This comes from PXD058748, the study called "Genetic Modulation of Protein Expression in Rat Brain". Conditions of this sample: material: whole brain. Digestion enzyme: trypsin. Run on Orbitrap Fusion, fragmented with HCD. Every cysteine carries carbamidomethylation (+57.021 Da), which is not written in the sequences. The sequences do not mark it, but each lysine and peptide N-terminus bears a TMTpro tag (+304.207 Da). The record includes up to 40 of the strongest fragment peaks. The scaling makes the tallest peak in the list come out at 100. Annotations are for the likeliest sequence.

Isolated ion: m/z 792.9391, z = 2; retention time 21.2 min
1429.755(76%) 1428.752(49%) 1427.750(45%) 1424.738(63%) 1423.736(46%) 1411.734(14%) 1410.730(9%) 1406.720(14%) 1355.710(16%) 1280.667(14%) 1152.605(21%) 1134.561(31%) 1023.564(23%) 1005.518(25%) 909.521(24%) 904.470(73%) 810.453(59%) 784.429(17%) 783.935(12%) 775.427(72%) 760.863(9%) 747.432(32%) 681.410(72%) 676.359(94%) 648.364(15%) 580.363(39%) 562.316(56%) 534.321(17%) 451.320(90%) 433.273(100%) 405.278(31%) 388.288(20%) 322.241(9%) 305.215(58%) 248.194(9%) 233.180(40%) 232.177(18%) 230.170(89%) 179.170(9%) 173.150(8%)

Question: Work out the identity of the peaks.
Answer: 451.320 y1, 580.363 y2, 681.410 y3, 810.453 y4, 909.521 y5, 1023.564 y6, 1152.605 y7, 433.273 b1, 562.316 b2, 676.359 b3, 775.427 b4, 904.470 b5, 1005.518 b6, 1134.561 b7, 405.278 a1, 534.321 a2, 648.364 a3, 747.432 a4, 783.935 precursor-H2O 2+, 784.429 precursor-NH3 2+, 305.215 intact tag

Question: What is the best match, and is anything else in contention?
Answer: QENVETEK [almost certain, 99%]